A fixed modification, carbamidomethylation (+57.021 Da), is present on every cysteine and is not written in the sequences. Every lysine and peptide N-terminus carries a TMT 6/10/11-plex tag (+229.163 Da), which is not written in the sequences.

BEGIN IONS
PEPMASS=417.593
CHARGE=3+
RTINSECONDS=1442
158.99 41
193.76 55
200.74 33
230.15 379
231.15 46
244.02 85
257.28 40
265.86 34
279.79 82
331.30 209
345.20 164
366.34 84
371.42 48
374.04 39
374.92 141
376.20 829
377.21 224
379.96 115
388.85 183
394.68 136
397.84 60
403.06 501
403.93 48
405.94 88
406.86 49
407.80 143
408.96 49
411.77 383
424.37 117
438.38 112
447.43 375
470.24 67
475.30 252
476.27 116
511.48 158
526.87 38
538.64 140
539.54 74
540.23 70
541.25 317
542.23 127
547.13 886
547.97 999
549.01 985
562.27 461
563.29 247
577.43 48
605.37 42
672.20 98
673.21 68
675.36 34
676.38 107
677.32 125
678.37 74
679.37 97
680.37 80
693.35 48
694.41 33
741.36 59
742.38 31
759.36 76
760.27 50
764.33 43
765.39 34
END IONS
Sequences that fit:
* RTAMSVK: 99%
Elemental formula: C48[13C]8H101N13[15N]2O14S; Explained intensity: 32%; Bonds covered: 5 of 6; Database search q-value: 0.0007; From protein: Titin (Ttn, A2ASS6); Protein positions: 32307-32313; Organism: Mus musculus; Order not fixed by the main ion series: R1-T2
Fragment assignments: y1 at 376.20, y3 at 562.27, p-H2O+++ at 411.77, b3-NH3 at 541.25, y2 at 475.30, y1 isotope at 377.21, b5++ at 388.85, b4++ at 345.20, b3-NH3 isotope at 542.23, y6-H2O++ at 424.37, b6++ at 438.38, b2++ at 244.02, b3++ at 279.79, b2-NH3 at 470.24, y4 at 693.35, y5 at 764.33

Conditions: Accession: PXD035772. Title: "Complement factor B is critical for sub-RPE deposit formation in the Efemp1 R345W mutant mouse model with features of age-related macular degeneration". The sample under study is from Mus musculus. The enzyme used for digestion was trypsin. The spectra come from Orbitrap Fusion Lumos, and fragmentation was by CID. Fragment tolerance: 0.5 m/z.